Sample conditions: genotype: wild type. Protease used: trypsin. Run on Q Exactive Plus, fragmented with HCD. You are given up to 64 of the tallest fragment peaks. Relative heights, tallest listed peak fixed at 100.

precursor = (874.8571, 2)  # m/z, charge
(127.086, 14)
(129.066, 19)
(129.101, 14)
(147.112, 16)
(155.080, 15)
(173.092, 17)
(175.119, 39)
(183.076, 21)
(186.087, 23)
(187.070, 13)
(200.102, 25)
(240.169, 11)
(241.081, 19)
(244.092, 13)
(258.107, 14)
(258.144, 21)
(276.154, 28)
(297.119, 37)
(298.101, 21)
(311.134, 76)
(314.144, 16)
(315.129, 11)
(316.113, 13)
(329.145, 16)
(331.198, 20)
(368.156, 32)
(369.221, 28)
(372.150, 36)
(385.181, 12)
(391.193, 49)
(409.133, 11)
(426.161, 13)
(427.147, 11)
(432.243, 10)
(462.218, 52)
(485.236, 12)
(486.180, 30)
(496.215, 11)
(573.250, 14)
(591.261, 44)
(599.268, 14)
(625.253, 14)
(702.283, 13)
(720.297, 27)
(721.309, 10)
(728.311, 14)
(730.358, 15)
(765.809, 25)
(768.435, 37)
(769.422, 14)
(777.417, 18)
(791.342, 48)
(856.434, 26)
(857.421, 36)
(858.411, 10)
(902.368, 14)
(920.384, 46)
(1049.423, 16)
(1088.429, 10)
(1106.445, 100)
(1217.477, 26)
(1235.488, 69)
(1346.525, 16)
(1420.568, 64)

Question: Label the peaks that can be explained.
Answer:
129.101,y1-H2O
147.112,y1
173.092,a2
183.076,b2-H2O
186.087,internal-QG
187.070,internal-EG
200.102,internal-AQ
258.107,internal-QE
258.144,y2-H2O
276.154,y2
297.119,internal-GQE-H2O
298.101,internal-EGE-H2O
311.134,b3-H2O
314.144,internal-QGQ
315.129,internal-GQE
316.113,internal-EGE
329.145,b3
368.156,b4-H2O
372.150,internal-GQEG
385.181,internal-AQGQ
462.218,y4
496.215,b5-H2O
573.250,y5-H2O
591.261,y5
625.253,b6-H2O
720.297,y6
765.809,y14-H2O^2
791.342,y7
902.368,y8-H2O
920.384,y8
1049.423,y9
1088.429,y10-H2O
1106.445,y10
1217.477,y11-H2O
1235.488,y11
1346.525,y12-NH3
1420.568,y13

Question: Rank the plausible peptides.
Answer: EAQGQEGEEAEEGEEK, probability 99%

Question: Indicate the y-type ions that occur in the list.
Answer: y1, y2, y4, y5, y6, y7, y8, y9, y10, y11 and y13.